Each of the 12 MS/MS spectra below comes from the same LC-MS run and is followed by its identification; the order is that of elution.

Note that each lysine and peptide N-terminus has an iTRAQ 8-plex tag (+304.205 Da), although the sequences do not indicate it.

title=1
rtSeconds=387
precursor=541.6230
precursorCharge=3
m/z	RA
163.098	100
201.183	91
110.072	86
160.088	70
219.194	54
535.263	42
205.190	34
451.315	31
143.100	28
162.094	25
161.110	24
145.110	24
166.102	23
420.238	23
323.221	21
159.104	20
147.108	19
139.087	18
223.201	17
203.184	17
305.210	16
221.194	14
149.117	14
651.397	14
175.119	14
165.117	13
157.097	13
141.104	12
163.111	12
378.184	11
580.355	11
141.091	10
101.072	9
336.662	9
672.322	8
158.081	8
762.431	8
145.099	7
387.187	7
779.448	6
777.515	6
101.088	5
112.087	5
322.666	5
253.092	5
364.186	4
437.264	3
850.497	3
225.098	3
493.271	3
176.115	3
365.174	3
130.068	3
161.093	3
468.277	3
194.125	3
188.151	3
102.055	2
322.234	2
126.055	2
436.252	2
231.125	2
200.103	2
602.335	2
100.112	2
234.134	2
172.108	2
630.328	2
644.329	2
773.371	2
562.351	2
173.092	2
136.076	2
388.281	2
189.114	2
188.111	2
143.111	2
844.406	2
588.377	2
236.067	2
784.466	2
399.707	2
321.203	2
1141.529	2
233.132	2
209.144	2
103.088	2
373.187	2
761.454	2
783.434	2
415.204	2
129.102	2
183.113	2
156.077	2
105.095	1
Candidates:
* DDHTAQAEK (secure)
Peak identities:
  101.072 imm. Q
  102.055 imm. E
  110.072 imm. H
  305.210 whole tag
  336.662 b3++
  378.184 b4-H2O++
  387.187 b4++
  420.238 b1
  451.315 y1
  535.263 b2
  562.351 y2-H2O
  580.355 y2
  644.329 a3
  651.397 y3
  672.322 b3
  761.454 y4-H2O
  762.431 y4-NH3
  773.371 b4
  779.448 y4
  844.406 b5
  850.497 y5

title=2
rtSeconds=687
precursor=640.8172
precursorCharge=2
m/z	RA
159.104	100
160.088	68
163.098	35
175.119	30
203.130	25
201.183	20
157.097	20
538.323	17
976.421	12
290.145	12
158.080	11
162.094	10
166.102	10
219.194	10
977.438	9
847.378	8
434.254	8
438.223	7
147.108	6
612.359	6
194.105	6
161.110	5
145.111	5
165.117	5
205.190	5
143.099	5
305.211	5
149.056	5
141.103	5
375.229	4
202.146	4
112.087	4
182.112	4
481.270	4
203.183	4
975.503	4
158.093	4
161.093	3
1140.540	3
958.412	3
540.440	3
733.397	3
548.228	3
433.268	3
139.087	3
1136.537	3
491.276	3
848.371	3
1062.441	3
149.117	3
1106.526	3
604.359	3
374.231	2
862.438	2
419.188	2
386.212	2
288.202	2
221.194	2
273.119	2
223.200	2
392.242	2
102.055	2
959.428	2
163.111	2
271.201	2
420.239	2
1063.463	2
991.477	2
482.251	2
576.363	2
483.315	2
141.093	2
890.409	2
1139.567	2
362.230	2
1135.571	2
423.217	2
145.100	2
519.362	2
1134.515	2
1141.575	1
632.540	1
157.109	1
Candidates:
* EGLEEEDR (probable)
Peak identities:
  102.055 imm. E
  112.087 imm. R-NH3
  157.109 y1-H2O
  158.093 y1-NH3
  175.119 y1
  273.119 y2-NH3
  290.145 y2
  305.211 whole tag
  419.188 y3
  434.254 b1
  491.276 b2
  548.228 y4
  576.363 a3
  604.359 b3
  733.397 b4
  847.378 y7
  862.438 b5
  991.477 b6
  1106.526 b7

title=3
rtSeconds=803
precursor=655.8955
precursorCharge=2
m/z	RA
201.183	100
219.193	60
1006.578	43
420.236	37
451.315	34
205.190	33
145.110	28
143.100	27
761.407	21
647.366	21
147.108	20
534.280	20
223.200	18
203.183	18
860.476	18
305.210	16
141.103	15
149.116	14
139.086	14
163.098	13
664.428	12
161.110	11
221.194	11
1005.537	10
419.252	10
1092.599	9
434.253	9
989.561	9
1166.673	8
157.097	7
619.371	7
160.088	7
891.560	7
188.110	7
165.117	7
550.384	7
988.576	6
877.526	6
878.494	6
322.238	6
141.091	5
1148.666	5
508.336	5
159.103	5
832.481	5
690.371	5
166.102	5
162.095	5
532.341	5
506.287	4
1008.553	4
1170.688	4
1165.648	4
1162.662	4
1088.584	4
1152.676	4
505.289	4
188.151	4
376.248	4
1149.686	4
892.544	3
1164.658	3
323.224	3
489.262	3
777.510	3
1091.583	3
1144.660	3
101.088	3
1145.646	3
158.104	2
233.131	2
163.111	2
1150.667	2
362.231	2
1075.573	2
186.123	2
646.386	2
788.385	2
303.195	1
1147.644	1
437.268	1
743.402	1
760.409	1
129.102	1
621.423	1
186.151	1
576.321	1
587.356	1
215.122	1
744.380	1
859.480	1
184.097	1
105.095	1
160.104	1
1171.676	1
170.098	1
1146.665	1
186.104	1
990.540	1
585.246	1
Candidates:
* EAANLGK (probable)
Peak identities:
  305.210 whole tag
  434.253 b1
  451.315 y1
  505.289 b2
  508.336 y2
  576.321 b3
  621.423 y3
  690.371 b4
  832.481 a6
  860.476 b6
  877.526 y6

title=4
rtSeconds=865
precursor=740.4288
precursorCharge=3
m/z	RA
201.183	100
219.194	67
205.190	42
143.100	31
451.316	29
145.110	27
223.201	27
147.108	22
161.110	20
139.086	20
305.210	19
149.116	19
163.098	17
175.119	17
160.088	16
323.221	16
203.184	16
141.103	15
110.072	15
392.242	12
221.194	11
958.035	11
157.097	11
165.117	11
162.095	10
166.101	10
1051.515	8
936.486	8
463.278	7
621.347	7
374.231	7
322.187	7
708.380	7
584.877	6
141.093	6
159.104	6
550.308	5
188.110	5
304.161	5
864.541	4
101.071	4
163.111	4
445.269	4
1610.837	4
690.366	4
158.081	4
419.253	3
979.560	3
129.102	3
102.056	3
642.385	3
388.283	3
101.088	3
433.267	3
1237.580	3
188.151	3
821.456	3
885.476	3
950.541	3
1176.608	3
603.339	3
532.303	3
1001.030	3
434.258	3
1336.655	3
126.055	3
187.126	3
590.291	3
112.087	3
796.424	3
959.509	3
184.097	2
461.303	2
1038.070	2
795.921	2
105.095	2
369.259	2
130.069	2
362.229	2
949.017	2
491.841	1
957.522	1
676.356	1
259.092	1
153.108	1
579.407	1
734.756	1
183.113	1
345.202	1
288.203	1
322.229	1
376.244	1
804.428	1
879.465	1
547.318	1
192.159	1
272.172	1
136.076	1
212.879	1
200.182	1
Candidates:
* SASASLDDGEVKK (probable)
Peak identities:
  102.056 imm. E
  305.210 whole tag
  392.242 b1
  445.269 b2-H2O
  451.316 y1
  463.278 b2
  491.841 y3++
  532.303 b3-H2O
  550.308 b3
  584.877 y5++
  603.339 b4-H2O
  621.347 b4
  642.385 y6++
  690.366 b5-H2O
  708.380 b5
  734.756 precursor-NH3+++
  821.456 b6
  936.486 b7
  1051.515 b8
  1237.580 b10
  1336.655 b11

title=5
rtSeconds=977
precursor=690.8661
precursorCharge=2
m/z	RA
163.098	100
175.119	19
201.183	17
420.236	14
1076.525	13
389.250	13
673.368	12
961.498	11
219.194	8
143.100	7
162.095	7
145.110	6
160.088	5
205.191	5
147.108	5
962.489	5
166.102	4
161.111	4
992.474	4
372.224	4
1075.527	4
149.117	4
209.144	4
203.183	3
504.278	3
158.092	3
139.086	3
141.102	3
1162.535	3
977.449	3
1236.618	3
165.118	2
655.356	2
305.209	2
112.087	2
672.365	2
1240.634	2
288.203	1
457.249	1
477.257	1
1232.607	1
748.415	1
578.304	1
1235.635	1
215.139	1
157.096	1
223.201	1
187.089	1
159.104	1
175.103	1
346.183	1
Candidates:
* DGTIGEDTIR (secure)
Peak identities:
  112.087 imm. R-NH3
  158.092 y1-NH3
  175.119 y1
  288.203 y2
  305.209 whole tag
  372.224 y3-NH3
  389.250 y3
  420.236 b1
  477.257 b2
  504.278 y4
  578.304 b3
  748.415 b5
  961.498 y9
  992.474 b7
  1075.527 b8-H2O

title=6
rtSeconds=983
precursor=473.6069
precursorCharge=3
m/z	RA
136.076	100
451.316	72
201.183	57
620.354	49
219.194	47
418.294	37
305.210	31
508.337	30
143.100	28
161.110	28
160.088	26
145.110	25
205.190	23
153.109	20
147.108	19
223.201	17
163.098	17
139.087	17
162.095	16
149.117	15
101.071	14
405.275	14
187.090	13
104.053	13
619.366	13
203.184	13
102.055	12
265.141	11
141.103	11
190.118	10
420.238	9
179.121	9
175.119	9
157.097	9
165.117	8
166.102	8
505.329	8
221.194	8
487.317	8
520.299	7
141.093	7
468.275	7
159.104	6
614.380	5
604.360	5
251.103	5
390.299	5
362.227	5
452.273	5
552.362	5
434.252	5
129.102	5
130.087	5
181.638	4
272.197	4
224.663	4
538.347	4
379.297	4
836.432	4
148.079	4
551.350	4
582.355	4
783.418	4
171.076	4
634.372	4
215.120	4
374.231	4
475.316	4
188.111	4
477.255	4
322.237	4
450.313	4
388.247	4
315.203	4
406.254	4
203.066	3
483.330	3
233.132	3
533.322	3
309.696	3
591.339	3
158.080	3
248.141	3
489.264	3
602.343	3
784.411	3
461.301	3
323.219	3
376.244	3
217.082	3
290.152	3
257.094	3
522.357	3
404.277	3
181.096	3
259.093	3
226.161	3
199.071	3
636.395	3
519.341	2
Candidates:
* LSDYQGK (secure)
Peak identities:
  101.071 imm. Q
  136.076 imm. Y
  226.161 y1++
  305.210 whole tag
  390.299 a1
  418.294 b1
  451.316 y1
  487.317 b2-H2O
  505.329 b2
  508.337 y2
  602.343 b3-H2O
  619.366 y3-NH3
  620.354 b3
  636.395 y3
  783.418 b4

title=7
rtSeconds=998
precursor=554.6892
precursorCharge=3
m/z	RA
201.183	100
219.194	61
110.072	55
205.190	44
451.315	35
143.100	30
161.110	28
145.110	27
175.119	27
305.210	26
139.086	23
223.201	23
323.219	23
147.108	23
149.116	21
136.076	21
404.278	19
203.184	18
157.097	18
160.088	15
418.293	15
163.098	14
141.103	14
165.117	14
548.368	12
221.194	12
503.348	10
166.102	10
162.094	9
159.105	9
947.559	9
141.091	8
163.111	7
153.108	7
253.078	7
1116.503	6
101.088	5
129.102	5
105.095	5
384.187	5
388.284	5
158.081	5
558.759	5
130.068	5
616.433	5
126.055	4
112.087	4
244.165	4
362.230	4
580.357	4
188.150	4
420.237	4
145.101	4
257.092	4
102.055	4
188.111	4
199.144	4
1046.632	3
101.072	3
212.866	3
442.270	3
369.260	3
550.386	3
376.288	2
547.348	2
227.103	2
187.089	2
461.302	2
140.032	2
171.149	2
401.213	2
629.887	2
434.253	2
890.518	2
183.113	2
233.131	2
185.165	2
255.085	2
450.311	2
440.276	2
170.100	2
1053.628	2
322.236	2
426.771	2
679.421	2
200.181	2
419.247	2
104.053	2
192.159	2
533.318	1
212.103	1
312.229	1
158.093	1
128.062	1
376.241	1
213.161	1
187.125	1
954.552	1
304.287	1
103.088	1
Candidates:
* VVLVGGKPER (probable)
Peak identities:
  102.055 imm. E
  112.087 imm. R-NH3
  158.093 y1-NH3
  175.119 y1
  305.210 whole tag
  376.288 a1
  384.187 y3-NH3
  401.213 y3
  404.278 b1
  503.348 b2
  580.357 y8++
  616.433 b3
  629.887 y9++
  890.518 y5
  947.559 y6
  1046.632 y7

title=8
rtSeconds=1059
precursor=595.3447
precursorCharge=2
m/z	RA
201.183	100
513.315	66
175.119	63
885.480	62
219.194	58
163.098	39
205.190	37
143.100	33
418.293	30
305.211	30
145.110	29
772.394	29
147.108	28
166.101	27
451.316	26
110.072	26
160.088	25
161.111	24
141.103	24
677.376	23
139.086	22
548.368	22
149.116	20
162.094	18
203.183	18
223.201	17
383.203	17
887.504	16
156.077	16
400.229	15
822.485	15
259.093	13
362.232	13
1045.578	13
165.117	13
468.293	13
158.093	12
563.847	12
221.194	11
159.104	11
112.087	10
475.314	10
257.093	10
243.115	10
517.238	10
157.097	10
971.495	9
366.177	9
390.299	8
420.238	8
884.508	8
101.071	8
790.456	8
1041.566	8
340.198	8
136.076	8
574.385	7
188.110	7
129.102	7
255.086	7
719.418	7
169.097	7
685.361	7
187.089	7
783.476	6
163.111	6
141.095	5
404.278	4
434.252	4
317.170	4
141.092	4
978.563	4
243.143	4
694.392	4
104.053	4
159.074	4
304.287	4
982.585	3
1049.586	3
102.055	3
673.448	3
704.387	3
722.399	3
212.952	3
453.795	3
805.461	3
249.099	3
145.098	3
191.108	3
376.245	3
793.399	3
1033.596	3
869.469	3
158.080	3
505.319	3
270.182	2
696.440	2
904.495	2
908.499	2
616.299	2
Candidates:
* ISGDLPAGR (secure)
Peak identities:
  112.087 imm. R-NH3
  158.093 y1-NH3
  175.119 y1
  305.211 whole tag
  383.203 y4-NH3
  390.299 a1
  400.229 y4
  418.293 b1
  505.319 b2
  513.315 y5
  677.376 b4
  685.361 y7
  772.394 y8
  790.456 b5
  887.504 b6

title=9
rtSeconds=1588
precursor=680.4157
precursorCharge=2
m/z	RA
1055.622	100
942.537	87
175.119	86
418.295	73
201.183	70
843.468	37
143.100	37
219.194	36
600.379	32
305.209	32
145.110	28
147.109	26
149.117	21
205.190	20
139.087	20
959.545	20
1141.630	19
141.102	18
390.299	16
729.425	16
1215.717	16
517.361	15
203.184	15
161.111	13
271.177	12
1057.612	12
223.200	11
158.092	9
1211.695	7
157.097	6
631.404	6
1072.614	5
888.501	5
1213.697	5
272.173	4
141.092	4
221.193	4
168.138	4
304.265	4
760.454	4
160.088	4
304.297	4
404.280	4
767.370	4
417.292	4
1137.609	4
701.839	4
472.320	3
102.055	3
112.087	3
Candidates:
* IVNEGAAILR (secure)
Peak identities:
  102.055 imm. E
  112.087 imm. R-NH3
  158.092 y1-NH3
  175.119 y1
  271.177 y2-NH3
  305.209 whole tag
  390.299 a1
  418.295 b1
  472.320 y4
  517.361 b2
  600.379 y6
  631.404 b3
  729.425 y7
  760.454 b4
  843.468 y8
  888.501 b6
  942.537 y9
  959.545 b7
  1055.622 b8-NH3
  1072.614 b8

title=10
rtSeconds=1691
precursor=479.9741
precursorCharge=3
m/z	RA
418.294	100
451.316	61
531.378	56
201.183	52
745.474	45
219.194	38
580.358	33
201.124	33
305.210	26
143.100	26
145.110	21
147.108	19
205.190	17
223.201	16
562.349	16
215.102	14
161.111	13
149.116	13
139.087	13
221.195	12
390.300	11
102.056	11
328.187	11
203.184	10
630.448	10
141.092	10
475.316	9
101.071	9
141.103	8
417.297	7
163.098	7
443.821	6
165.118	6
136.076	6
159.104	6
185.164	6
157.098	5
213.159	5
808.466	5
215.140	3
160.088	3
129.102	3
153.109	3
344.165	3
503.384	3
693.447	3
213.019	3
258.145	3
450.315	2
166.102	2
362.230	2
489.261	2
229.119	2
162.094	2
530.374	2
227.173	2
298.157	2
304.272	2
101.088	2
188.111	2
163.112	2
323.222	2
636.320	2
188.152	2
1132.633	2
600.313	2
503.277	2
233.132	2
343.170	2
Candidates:
* ILVDIEK (secure)
Peak identities:
  102.056 imm. E
  185.164 int(LV-CO)
  201.124 int(DI-CO)
  213.159 int(LV)
  215.102 int(VD)
  229.119 int(DI)
  305.210 whole tag
  328.187 int(LVD)
  390.300 a1
  418.294 b1
  451.316 y1
  503.384 a2
  531.378 b2
  562.349 y2-H2O
  580.358 y2
  630.448 b3
  693.447 y3
  745.474 b4
  808.466 y4

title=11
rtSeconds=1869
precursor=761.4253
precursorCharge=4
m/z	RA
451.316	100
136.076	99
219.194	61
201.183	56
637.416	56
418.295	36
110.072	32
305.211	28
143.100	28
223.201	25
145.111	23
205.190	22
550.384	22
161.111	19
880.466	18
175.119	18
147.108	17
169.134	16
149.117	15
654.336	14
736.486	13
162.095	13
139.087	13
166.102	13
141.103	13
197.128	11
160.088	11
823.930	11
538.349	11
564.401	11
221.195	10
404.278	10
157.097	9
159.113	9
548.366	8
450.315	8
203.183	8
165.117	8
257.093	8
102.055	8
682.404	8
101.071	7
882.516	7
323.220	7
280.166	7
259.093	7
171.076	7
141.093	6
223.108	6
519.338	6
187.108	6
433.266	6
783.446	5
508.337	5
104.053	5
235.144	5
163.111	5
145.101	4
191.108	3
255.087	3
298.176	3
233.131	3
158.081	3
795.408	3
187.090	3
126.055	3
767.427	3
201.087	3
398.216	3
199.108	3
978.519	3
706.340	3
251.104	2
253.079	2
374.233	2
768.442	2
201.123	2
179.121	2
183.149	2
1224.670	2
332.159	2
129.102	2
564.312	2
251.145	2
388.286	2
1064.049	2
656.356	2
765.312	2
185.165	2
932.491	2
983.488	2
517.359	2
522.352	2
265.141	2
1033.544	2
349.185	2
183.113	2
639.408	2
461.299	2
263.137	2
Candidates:
* ITYTVLNDNNHGIPVTSYVSVK (secure)
Peak identities:
  110.072 imm. H
  136.076 imm. Y
  280.166 int(PVT-H2O)
  298.176 int(PVT)
  305.211 whole tag
  418.295 b1
  451.316 y1
  519.338 b2
  550.384 y2
  637.416 y3
  682.404 b3
  736.486 y4
  783.446 b4
  795.408 b11++
  823.930 b12++
  880.466 b13++
  882.516 b5
  978.519 b15++
  1064.049 b17-NH3++
  1224.670 b8

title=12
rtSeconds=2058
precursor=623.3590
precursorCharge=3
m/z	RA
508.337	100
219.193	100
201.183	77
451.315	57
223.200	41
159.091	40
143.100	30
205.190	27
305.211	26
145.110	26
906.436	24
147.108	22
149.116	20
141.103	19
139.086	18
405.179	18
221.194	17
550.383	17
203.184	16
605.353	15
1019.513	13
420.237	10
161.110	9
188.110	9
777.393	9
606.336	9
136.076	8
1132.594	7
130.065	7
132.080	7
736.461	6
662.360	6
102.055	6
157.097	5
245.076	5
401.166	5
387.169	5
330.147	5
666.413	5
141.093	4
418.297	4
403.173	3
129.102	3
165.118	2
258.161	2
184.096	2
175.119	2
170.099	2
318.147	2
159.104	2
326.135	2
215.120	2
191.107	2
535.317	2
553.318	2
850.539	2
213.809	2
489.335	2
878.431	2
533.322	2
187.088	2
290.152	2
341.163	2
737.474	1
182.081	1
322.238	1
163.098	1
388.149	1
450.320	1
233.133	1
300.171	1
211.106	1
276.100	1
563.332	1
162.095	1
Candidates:
* DLEDEILWVK (secure)
Peak identities:
  102.055 imm. E
  159.091 imm. W
  305.211 whole tag
  420.237 b1
  451.315 y1
  533.322 b2
  550.383 y2
  662.360 b3
  736.461 y3
  777.393 b4
  878.431 a5
  906.436 b5
  1019.513 b6
  1132.594 b7

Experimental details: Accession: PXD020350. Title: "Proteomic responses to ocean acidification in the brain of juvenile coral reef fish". The sample was taken from Acanthochromis polyacanthus. Recorded for this sample: material: whole brain; time: juvenile, 5 weeks old; extract: protein, tryptic peptides, SCX fractionated; mixed channels: control and elevated CO2 (short-term, long-term, inter-generational) for sensitive and tolerant parental phenotypes. The digest was prepared with trypsin. Which instrument? Q Exactive HF.